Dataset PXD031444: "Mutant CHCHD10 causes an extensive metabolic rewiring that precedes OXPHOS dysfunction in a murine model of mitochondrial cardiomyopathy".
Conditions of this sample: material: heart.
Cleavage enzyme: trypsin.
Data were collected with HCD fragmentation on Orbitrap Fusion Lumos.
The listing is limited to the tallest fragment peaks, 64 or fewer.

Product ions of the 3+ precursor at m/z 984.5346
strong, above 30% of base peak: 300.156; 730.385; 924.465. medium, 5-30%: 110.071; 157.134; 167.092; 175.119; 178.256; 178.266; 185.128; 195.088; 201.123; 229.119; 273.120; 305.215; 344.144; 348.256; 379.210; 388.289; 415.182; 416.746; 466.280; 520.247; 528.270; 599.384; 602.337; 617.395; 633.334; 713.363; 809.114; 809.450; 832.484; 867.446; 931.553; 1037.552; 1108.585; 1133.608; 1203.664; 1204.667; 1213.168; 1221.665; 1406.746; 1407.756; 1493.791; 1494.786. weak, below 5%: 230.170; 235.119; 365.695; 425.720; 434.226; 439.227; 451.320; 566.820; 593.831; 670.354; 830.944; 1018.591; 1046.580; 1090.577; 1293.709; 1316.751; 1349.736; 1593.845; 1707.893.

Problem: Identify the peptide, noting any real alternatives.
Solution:
* ALDLDPSK[TMTpro]TNVSGGAIALGHPLGGSGSR, 0.99

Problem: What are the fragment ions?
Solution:
m/z 730.385: y8
m/z 300.156: b3
m/z 924.465: y10
m/z 1108.585: y12
m/z 157.134: a2
m/z 1494.786: y17 M+1
m/z 185.128: b2
m/z 1037.552: y11
m/z 110.071: Imm-H
m/z 520.247: y6
m/z 229.119: int. LD
m/z 867.446: y9
m/z 1493.791: y17
m/z 832.484: int. PSK[TMTpro]TN
m/z 344.144: int. DLD
m/z 201.123: int. LD-CO
m/z 1407.756: y16 M+1
m/z 528.270: b5
m/z 617.395: int. PSK[TMTpro]
m/z 713.363: y8-NH3
m/z 175.119: y1
m/z 1221.665: y13
m/z 633.334: y7
m/z 1406.746: y16
m/z 599.384: int. PSK[TMTpro]-H2O
m/z 305.215: cleaved tag
m/z 931.553: int. PSK[TMTpro]TNV
m/z 273.120: int. SGGA
m/z 602.337: y13-H2O++
m/z 167.092: int. GH-CO
m/z 195.088: int. GH
m/z 1203.664: y13-H2O
m/z 379.210: int. ALGH
m/z 434.226: y9++
m/z 235.119: int. HP
m/z 1349.736: y15
m/z 1090.577: y12-H2O
m/z 365.695: y8++